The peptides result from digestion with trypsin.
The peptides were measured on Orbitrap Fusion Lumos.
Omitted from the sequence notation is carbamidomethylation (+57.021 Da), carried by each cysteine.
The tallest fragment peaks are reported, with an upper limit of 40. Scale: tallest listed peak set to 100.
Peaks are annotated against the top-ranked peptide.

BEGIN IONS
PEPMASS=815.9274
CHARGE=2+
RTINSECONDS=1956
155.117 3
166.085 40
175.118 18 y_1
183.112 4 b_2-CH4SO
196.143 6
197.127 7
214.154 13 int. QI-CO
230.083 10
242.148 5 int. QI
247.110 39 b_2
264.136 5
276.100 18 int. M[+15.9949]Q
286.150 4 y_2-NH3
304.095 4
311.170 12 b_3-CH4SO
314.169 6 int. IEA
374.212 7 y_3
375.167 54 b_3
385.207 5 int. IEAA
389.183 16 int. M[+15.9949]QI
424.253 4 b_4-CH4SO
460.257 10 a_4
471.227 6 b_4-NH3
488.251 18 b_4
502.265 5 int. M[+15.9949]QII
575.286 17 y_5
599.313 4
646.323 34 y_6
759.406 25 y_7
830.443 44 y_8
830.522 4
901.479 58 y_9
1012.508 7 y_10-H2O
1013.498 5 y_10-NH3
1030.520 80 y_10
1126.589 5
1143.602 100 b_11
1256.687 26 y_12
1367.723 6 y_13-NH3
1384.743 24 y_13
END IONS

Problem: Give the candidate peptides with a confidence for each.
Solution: {"VM[+15.9949]QIIEAAIASNAQR": "99%"}

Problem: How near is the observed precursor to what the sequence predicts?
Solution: Computed m/z 815.9327, giving -6.5 ppm error.

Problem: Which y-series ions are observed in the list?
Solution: y1, y3, y5, y6, y7, y8, y9, y10, y12 and y13.

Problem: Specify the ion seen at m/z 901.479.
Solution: m/z 901.479 is labelled y_9, which refers to the last 9 residues (AAIASNAQR), charge 1+.